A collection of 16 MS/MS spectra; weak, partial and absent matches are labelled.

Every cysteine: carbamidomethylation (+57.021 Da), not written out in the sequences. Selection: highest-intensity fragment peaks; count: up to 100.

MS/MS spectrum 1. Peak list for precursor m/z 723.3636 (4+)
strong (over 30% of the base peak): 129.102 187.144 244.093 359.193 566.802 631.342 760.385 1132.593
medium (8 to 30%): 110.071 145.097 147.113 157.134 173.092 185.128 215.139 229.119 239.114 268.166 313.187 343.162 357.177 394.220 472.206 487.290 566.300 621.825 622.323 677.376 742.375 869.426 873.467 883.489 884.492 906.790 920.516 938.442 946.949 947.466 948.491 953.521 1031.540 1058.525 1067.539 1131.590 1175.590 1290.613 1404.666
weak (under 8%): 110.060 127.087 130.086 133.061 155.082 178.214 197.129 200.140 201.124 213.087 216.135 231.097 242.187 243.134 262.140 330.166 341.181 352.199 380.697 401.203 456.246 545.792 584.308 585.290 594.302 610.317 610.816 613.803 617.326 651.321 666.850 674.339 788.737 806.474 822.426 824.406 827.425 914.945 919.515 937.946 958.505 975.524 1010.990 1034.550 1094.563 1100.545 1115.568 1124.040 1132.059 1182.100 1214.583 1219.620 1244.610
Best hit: ATIDQVELKGTSDKNN(deam)GSGTLEGSKPDK, 95%; or ATIDQVELKGTSDKN(deam)NGSGTLEGSKPDK, 5%
The doubt is over which residue is modified.
Calculated mass: 2889.4203 Da | Precursor mass error: +1.7 ppm
Marked peaks (top candidate):
129.102  y1-H2O+
130.086  y1-NH3+
145.097  a2+
147.113  y1+
155.082  b2-H2O+
173.092  b2+
262.140  y2+
268.166  b3-H2O+
313.187  int SKP
330.166  int TID
341.181  y3-H2O+
343.162  int DQV
357.177  int IDQ
359.193  y3+
380.697  y7++
401.203  b4+
456.246  int IDQV
472.206  int DQVE
487.290  y4+
610.317  b6-H2O+
631.342  y6+
674.339  y20+++
742.375  y7-H2O+
760.385  y7+
824.406  y16++
873.467  y8+
906.790  y26+++
937.946  y19-H2O++
938.442  y19-NH3++
946.949  y19++
947.466  y19++ M+1
1010.990  y20++
1031.540  y10+
1058.525  y21-H2O++
1067.539  y21++
1132.059  y22++
1175.590  y12+
1290.613  y13+
1404.666  y14+

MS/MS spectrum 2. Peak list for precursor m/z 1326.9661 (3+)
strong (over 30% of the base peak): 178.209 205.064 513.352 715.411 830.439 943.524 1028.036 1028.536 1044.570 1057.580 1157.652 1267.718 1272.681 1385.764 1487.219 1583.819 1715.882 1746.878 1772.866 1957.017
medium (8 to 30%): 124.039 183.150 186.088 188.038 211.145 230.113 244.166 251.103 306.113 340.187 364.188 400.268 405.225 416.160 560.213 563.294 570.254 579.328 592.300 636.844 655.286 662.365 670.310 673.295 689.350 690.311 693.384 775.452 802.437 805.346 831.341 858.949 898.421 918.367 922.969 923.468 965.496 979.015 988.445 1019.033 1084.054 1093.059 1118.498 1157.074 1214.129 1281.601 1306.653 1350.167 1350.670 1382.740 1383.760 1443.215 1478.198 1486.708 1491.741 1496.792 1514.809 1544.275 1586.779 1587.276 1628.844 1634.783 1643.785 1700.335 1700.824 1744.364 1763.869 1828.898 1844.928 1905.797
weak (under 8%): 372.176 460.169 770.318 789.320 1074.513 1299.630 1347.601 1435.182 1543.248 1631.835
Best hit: not identified

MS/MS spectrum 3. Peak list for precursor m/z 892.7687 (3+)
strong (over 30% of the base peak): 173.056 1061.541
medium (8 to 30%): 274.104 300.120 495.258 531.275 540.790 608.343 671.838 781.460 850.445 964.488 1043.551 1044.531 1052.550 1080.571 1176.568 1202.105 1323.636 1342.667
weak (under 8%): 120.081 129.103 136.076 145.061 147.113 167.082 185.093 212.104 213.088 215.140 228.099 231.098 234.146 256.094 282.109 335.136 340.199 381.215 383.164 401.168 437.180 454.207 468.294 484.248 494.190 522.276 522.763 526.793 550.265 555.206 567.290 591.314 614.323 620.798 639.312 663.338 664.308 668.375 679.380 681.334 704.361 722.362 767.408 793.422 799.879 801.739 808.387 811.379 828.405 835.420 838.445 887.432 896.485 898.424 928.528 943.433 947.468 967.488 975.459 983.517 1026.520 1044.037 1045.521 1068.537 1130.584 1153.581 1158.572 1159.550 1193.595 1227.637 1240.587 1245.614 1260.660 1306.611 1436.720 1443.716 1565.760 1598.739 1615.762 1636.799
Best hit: (ac)-ETPSDPNKKAEIFDPNGNALNFSK selected as M+1, 70%; or (ac)-ETPSDPN(deam)KKAEIFDPNGNALNFSK, 25%
A deamidated peptide is hard to tell from a heavier isotope of the unmodified one.
Marked peaks (top candidate):
120.081  imm. F
129.103  y1-H2O+
147.113  y1+
167.082  int PS-H2O
185.093  int PS
212.104  int PN
213.088  int DP
234.146  y2+
282.109  int PSD-H2O
300.120  int PSD
340.199  int PNK
381.215  y3+
383.164  int PNGN
401.168  int TPSD
454.207  int PNGNA
468.294  int PNKK
495.258  y4+
522.763  y10-NH3++
531.275  y10++
567.290  int PNGNAL
591.314  y5-NH3+
608.343  y5+
639.312  int PSDPNK
668.375  int PNKKAE
679.380  y6+
793.422  y7+
801.739  y22+++
835.420  y23+++
850.445  y8+
947.468  y9-NH3+
964.488  y9+
1044.037  y19-NH3++
1044.531  y19-NH3++ M+1
1052.550  y19++
1061.541  y10+
1153.581  y21++
1159.550  y11-NH3+
1176.568  y11+
1193.595  y22-NH3++
1202.105  y22++
1306.611  y12-NH3+
1323.636  y12+
1436.720  y13+
1565.760  y14+
1636.799  y15+

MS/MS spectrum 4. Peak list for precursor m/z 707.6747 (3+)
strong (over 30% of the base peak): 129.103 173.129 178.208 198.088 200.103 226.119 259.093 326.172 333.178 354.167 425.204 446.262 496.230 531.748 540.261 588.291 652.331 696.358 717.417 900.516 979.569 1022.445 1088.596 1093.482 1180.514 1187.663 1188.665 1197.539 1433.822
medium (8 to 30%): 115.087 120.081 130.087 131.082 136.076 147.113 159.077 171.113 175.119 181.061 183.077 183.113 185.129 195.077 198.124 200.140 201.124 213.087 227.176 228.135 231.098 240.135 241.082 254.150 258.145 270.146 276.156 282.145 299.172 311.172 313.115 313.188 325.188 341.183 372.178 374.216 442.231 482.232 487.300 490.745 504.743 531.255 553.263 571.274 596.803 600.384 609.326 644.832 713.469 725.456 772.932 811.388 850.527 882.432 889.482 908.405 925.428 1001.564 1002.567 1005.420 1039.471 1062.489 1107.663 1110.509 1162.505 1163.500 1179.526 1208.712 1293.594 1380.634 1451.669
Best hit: (pyro)-EEIAQVASISANNDSYIGEK selected as M+1, 99%
Calculated mass: 2119.0069 Da
Marked peaks:
129.103  y1-H2O+
130.087  y1-NH3+
136.076  imm. Y
147.113  y1+
213.087  a2+
241.082  b2+
258.145  y2-H2O+
276.156  y2+
299.172  int AQV
313.188  int IAQ
326.172  a3+
333.178  y3+
354.167  b3+
425.204  b4+
442.231  int EIAQ
446.262  y4+
553.263  b5+
609.326  y5+
652.331  b6+
696.358  y6+
811.388  y7+
908.405  y8-NH3+
925.428  y8+
1022.445  y9-NH3+
1039.471  y9+
1093.482  y10-NH3+
1110.509  y10+
1179.526  y11-H2O+
1180.514  y11-NH3+
1197.539  y11+
1293.594  y12-NH3+
1380.634  y13-NH3+
1451.669  y14-NH3+

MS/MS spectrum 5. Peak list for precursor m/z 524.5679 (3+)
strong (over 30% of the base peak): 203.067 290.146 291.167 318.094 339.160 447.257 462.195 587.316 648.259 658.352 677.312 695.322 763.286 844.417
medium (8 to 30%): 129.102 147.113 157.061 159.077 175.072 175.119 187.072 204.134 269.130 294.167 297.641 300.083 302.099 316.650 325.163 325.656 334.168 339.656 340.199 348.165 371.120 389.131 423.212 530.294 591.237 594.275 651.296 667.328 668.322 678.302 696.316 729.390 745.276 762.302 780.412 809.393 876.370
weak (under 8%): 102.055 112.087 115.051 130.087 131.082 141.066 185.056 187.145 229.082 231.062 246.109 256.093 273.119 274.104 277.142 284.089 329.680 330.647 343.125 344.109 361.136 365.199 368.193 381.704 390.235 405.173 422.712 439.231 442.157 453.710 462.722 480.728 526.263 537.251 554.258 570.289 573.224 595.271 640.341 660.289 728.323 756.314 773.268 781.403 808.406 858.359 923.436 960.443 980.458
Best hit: RHENGTIN(deam)GEGDDR selected as M+1, 99%
Calculated mass: 1569.6768 Da
Marked peaks:
102.055  imm. E
112.087  imm. R-NH3
131.082  int GT-CO
141.066  int GT-H2O
159.077  int GT
175.119  y1+
187.072  int GE
203.067  int DD-CO
231.062  int DD
269.130  b4++
273.119  y2-NH3+
277.142  b2-NH3+
284.089  int N(deam)GE-H2O
290.146  y2+
294.167  b2+
297.641  b5++
302.099  int N(deam)GE
339.160  b6-H2O++
339.656  b6-H2O++ M+1
348.165  b6++
405.173  y3+
423.212  b3+
453.710  b8-NH3++
462.195  y4+
537.251  b4+
573.224  y5-H2O+
591.237  y5+
594.275  b5+
595.271  b5+ M+1
648.259  y6+
667.328  a6+
668.322  a6+ M+1
677.312  b6-H2O+
678.302  b6-NH3+
695.322  b6+
696.316  b6+ M+1
745.276  y7-H2O+
763.286  y7+
780.412  a7+
781.403  a7+ M+1
808.406  b7+
858.359  y8-H2O+
876.370  y8+
923.436  b8+
980.458  b9+

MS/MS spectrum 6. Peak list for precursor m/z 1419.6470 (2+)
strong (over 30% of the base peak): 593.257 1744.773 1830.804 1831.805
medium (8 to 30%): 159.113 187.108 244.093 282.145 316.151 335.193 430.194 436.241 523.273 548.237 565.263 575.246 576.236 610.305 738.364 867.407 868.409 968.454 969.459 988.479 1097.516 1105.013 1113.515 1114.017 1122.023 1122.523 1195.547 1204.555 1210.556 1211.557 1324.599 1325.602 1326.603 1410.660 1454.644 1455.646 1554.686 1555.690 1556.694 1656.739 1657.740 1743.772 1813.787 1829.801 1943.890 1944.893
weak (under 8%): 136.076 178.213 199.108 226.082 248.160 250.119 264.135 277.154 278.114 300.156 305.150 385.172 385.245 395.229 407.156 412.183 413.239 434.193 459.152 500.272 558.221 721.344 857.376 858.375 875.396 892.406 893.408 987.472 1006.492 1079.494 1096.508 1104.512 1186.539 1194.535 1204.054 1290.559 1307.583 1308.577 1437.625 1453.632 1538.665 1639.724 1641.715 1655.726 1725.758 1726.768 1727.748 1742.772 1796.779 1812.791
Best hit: not identified

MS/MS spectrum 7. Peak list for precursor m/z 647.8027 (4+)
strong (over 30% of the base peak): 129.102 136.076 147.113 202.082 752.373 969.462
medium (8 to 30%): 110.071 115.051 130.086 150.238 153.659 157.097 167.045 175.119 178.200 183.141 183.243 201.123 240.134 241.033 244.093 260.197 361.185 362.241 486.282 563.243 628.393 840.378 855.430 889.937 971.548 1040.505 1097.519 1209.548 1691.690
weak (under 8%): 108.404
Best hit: no reliable match

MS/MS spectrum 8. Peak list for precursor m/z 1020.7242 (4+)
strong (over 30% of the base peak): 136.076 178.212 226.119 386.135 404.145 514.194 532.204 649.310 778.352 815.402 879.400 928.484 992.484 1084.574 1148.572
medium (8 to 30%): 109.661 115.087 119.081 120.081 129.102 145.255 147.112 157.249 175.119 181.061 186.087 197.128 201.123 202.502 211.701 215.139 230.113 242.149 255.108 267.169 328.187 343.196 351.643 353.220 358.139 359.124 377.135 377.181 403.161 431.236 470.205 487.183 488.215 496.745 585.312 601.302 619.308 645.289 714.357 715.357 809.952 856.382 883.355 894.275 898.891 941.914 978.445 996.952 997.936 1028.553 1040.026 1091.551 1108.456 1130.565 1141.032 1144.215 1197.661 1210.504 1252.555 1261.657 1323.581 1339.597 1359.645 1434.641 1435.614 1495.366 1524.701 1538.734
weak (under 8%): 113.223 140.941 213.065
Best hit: no reliable match

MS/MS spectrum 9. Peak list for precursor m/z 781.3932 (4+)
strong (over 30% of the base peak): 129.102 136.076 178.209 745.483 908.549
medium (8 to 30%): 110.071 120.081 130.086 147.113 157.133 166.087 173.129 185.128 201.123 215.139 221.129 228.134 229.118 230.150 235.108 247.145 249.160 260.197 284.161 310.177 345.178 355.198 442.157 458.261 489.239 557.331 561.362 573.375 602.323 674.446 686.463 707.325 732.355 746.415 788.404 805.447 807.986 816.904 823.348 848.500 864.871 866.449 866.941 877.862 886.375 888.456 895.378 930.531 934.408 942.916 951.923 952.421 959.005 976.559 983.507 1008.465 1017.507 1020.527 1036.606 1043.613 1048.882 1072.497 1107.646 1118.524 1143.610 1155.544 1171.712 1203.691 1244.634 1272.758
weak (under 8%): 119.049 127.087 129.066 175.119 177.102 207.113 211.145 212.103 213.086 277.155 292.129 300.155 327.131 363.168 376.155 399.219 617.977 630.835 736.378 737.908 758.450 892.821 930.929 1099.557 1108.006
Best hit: no confident match

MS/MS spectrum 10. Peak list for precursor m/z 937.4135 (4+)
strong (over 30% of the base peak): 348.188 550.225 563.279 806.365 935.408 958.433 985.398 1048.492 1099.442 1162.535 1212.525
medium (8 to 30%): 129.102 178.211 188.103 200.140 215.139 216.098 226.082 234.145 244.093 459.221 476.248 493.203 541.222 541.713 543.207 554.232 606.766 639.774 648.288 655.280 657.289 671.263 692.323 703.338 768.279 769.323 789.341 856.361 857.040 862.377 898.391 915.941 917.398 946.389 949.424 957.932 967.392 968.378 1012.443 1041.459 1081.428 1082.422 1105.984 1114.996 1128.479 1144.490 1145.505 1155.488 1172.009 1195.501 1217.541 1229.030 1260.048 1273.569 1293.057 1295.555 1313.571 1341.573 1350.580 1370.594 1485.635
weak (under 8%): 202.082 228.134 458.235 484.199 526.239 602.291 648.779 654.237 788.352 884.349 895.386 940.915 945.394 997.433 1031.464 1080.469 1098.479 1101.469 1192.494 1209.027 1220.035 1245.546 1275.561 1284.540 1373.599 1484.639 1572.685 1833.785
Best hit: NTSNHTNSENLTGNSTKN(deam)PSENNQNLENESQNSK, 50%; or NTSNHTNSENLTGN(deam)STKNPSENNQNLENESQNSK, 30%; or NTSNHTNSENLTGNSTKNPSEN(deam)NQNLENESQNSK, 15%
The doubt is over which residue is modified.
Marked peaks (top candidate):
129.102  y1-H2O+
188.103  a2+
200.140  int NL-CO
202.082  int SN
215.139  int LT
216.098  b2+
226.082  int EN-H2O
228.134  int NL
234.145  y2+
244.093  int EN
348.188  y3+
458.235  y4-H2O+
459.221  y4-NH3+
476.248  y4+
484.199  b9-H2O++
493.203  b9++
526.239  a5+
541.222  b10-H2O++
541.713  b10-NH3++
550.225  b10++
554.232  b5+
563.279  y5+
606.766  b11++
648.288  b12-H2O++
648.779  b12-NH3++
655.280  b6+
657.289  b12++
692.323  y6+
769.323  b7+
788.352  y7-H2O+
789.341  y7-NH3+
806.365  y7+
856.361  b8+
862.377  b24+++
917.398  y8-H2O+
935.408  y8+
949.424  b18-H2O++
967.392  b9-H2O+
968.378  b9-NH3+
985.398  b9+
1031.464  y28+++
1041.459  b20-H2O++
1048.492  y9+
1081.428  b10-H2O+
1082.422  b10-NH3+
1099.442  b10+
1105.984  b21-H2O++
1114.996  b21++
1145.505  y10-NH3+
1162.535  y10+
1172.009  b22++
1195.501  b11-NH3+
1209.027  y22-NH3++
1212.525  b11+
1217.541  y22++
1220.035  b23-H2O++
1229.030  b23++
1273.569  y11-NH3+
1284.540  b24-NH3++
1293.057  b24++
1295.555  b12-H2O+
1313.571  b12+
1341.573  b25-NH3++
1370.594  b13+
1484.639  b14+
1485.635  b14+ M+1

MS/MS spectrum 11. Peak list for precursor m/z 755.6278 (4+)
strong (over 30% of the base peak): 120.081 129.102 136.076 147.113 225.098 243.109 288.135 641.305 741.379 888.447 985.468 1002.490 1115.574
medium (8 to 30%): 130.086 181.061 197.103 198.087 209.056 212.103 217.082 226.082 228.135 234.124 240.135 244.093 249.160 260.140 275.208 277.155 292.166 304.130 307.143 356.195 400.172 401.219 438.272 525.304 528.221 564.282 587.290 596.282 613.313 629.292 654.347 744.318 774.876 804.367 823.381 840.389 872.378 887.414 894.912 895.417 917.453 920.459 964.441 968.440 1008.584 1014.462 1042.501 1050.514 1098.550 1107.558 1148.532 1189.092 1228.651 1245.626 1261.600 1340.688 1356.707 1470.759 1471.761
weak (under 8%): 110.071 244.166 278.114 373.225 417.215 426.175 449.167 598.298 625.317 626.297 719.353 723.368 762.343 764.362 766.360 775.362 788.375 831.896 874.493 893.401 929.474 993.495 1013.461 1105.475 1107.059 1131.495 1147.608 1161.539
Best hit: no reliable match

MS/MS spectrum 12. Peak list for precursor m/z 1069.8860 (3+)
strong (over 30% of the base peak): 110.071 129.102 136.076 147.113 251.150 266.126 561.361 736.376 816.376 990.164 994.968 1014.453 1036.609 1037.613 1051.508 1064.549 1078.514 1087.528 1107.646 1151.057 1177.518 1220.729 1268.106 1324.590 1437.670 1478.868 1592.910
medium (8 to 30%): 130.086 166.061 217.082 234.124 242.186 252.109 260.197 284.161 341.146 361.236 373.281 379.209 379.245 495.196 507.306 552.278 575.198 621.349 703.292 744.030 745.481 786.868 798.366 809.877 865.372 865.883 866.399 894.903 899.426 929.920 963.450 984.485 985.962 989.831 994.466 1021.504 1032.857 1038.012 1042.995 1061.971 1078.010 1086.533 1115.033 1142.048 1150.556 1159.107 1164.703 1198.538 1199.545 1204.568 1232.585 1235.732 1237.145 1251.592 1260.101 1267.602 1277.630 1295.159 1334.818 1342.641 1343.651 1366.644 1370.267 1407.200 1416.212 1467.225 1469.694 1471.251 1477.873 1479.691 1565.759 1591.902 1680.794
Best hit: KIHQNN(deam)GLDTENNHNGSLLAGAYAISTLIK, 95%
Calculated mass: 3206.6320 Da | Precursor mass error: +1.3 ppm
Marked peaks:
110.071  imm. H
129.102  y1-H2O+
130.086  y1-NH3+
136.076  imm. Y
147.113  y1+
242.186  b2+
260.197  y2+
361.236  b3-H2O+
373.281  y3+
379.209  int IHQ
379.245  b3+
495.196  int HQNN(deam)
507.306  b4+
561.361  y5+
621.349  b5+
736.376  b6+
745.481  y7+
865.883  b15++
866.399  b15++ M+1
985.962  b18-NH3++
994.466  b18++
994.968  b18++ M+1
1021.504  b9+
1036.609  y10+
1037.613  y10+ M+1
1078.010  b20-NH3++
1078.514  b20-NH3++ M+1
1086.533  b20++
1107.646  y11+
1115.033  b21++
1142.048  b22-NH3++
1150.556  b22++
1151.057  b22++ M+1
1220.729  y12+
1251.592  b11+
1267.602  b24++
1342.641  y26-NH3++
1477.873  y15+
1478.868  y15+ M+1
1479.691  b13+
1591.902  y16+

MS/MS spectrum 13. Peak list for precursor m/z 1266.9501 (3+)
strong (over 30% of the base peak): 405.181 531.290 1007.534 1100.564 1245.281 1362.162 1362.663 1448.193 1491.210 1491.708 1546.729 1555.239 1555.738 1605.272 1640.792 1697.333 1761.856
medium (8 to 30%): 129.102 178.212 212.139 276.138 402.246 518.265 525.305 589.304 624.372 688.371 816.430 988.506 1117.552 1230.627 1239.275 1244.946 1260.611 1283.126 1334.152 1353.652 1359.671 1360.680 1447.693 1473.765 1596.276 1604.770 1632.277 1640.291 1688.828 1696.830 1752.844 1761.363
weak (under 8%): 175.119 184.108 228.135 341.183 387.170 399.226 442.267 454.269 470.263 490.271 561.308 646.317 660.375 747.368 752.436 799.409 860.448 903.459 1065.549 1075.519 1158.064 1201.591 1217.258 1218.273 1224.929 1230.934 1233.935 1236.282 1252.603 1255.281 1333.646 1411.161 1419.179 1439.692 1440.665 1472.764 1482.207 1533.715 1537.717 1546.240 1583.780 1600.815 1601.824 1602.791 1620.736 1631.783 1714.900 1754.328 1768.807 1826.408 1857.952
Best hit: none found

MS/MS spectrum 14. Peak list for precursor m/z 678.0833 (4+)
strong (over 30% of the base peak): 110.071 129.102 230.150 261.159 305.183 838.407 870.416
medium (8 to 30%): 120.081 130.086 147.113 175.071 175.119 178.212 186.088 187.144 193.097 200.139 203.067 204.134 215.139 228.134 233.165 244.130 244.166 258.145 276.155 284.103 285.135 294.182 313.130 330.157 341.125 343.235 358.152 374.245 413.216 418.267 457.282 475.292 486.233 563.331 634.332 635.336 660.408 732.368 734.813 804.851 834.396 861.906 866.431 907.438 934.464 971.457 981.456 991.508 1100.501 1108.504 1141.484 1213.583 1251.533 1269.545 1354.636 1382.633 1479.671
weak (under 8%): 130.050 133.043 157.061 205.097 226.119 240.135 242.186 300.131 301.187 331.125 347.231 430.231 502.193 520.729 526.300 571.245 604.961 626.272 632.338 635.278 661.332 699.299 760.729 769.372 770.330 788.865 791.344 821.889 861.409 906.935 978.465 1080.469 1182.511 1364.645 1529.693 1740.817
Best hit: DSNNANILKPQSN(deam)VLEHSDQKDNK, 85%; or DSNNANILKPQ(deam)SNVLEHSDQKDNK, 10%
The doubt is over which residue is modified.
Calculated mass: 2708.3002 Da | Precursor mass error: +1.4 ppm
Marked peaks (top candidate):
110.071  imm. H
129.102  y1-H2O+
130.086  y1-NH3+
147.113  y1+
175.071  a2+
203.067  b2+
244.130  y2-NH3+
261.159  y2+
300.131  int NNA
331.125  int QSN(deam)
413.216  int NANI
486.233  y8++
502.193  b5+
632.338  y5+
821.889  y14++
834.396  y7+
861.906  y15-NH3++
870.416  y15++
934.464  y16++
971.457  y8+
1100.501  y9+
1213.583  y10+

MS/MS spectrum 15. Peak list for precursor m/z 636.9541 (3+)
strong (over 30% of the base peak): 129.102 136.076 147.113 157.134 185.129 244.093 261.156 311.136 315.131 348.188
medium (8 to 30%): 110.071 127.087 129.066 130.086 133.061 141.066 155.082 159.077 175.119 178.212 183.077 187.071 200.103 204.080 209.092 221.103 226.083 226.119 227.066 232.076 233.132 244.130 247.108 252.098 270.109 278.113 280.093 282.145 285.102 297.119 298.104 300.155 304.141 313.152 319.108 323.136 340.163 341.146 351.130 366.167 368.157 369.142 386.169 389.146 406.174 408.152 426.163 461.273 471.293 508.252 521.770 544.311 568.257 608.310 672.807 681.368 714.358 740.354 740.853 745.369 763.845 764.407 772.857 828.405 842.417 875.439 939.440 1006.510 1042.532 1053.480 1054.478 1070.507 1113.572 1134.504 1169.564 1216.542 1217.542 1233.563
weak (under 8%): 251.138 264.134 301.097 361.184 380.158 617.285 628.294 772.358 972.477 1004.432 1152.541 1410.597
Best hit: IADQAQYN(deam)QMHM(ox)LSNK, 35%; or IADQAQ(deam)YNQMHM(ox)LSNK, 25%; or IADQ(deam)AQYNQMHM(ox)LSNK, 20%; or other, 20%
The doubt is over which residue is modified.
Marked peaks (top candidate):
110.071  imm. H
129.102  y1-H2O+
130.086  y1-NH3+
136.076  imm. Y
147.113  y1+
157.134  a2+
185.129  b2+
244.130  y2-NH3+
261.156  y2+
282.145  b3-H2O+
300.155  b3+
315.131  int ADQ
348.188  y3+
386.169  int ADQA
461.273  y4+
544.311  y5-CH4SO+
608.310  y5+
681.368  y6-CH4SO+
745.369  y6+
772.358  b7-H2O+

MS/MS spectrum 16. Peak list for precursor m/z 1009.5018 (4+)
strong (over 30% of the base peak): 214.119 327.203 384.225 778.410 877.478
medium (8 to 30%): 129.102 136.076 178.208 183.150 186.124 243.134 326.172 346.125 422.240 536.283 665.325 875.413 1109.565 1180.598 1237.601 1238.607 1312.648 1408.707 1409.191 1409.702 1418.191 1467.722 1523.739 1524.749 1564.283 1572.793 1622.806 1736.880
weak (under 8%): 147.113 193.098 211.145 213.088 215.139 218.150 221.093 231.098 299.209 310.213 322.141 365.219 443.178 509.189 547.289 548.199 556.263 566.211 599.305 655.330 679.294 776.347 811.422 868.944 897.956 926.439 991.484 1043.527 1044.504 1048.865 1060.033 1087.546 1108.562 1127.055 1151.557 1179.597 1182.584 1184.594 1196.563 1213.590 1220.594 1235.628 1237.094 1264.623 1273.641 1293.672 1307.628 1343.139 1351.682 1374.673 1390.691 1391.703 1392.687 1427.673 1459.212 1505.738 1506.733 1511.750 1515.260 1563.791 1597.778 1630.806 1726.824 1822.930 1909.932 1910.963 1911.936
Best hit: (ac)-GILGYTEDPIVSSDIKGNSHSSIVDGLETMVLENGFAK, 99%
Calculated mass: 4033.9830 Da | Precursor mass error: -1.2 ppm
Marked peaks:
129.102  y1-H2O+
136.076  imm. Y
147.113  y1+
183.150  int PI-CO
186.124  int KG
193.098  int GY-CO
211.145  int PI
213.088  int DP
215.139  int LE-CO
218.150  y2+
221.093  int GY
231.098  int TE
243.134  int LE
299.209  int IKG
310.213  int PIV
322.141  int GYT
326.172  int DPI
346.125  int TED
365.219  y3+
422.240  y4+
443.178  int TEDP
509.189  int YTED
536.283  y5+
599.305  int PIVSSD
665.325  y6+
778.410  y7+
877.478  y8+
991.484  y9-NH3+
1048.865  y30+++
1109.565  y10+
1182.584  b11-H2O+
1220.594  y11-H2O+
1238.607  y11+
1264.623  y24-H2O++
1273.641  y24++
1312.648  y37+++
1351.682  y12+
1374.673  b13+
1390.691  y13-H2O+
1391.703  y13-NH3+
1392.687  y13-NH3+ M+1
1408.707  y13+
1409.191  y27-H2O++
1409.702  y27-H2O++ M+1
1418.191  y27++
1459.212  y28-NH3++
1467.722  y28++
1505.738  y14-H2O+
1506.733  y14-NH3+
1515.260  y29-H2O++
1523.739  y14+
1524.749  y14+ M+1
1563.791  y30-H2O++
1564.283  y30-NH3++
1572.793  y30++
1622.806  y15+
1822.930  y17+
1909.932  y18+
1910.963  y18+ M+1
1911.936  y36++

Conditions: The sample was taken from Borreliella burgdorferi.